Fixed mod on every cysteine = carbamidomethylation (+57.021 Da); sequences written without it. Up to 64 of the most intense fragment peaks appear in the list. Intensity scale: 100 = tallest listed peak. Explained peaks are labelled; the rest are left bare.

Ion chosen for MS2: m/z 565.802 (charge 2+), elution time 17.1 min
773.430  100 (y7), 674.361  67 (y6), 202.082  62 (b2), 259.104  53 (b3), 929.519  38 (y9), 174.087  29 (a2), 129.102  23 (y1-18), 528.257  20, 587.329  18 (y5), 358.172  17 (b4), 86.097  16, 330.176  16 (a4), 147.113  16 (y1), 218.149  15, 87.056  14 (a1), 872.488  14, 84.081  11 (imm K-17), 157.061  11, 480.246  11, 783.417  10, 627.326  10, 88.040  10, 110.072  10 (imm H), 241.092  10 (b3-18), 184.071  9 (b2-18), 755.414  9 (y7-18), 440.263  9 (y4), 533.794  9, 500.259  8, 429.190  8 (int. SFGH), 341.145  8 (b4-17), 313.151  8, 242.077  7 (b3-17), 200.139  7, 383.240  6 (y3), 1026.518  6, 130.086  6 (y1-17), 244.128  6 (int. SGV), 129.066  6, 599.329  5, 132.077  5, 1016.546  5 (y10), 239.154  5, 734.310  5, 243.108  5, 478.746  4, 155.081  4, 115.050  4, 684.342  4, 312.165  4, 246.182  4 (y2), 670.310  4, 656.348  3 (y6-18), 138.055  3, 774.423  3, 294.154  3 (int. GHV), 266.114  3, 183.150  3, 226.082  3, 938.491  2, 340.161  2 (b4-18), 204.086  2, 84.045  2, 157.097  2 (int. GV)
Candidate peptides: {"NSGVVSFGHVK": "confident"}
PTMs: none
Theoretical neutral mass: 1129.5880 Da
Matched intensity: 71%
Backbone bonds with an ion: 10 of 10
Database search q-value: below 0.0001
Residues whose order the peaks leave open: none

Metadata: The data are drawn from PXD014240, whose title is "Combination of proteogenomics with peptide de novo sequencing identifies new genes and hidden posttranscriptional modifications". Sample from Sordaria macrospora. The sample: strain: R19027 (wild type); genotype: wild type; genome: PRJNA391581; material: mycelium; time: 7 days; medium: BMM liquid medium; method: trypsin digestion, pH 8. Cleavage enzyme: trypsin.